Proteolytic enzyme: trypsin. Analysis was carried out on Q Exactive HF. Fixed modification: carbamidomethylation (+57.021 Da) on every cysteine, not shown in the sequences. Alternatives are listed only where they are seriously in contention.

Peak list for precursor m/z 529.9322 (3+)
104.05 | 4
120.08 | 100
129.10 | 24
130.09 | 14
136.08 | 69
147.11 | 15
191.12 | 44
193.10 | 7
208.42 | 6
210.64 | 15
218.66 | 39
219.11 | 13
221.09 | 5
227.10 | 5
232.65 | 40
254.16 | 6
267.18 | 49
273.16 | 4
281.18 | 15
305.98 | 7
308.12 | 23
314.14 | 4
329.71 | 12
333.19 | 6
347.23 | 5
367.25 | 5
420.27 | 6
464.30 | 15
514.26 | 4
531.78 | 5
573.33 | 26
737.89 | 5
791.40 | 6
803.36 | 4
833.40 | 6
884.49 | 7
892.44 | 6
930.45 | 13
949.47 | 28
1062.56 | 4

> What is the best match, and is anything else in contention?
{"AFSGYLGTDQSKWK": "99%"}

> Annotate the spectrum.
120.08: imm(F), 136.08: imm(Y), 191.12: a2, 949.47: y8, 129.10: y1-H2O, 308.12: int(SGY), 147.11: y1, 130.09: y1-NH3, 219.11: b2, 193.10: int(GY-CO), 791.40: y6, 892.44: y7, 333.19: y2, 221.09: int(GY), 531.78: y9²⁺, 1062.56: y9
Apparently also in the isolation window: LPRPPPPEMPESLK, 3+, precursor 529.96. Ions: 347.23: y3, 367.25: b3, 464.30: b4, 573.33: y5, 833.40: y7, 884.49: b8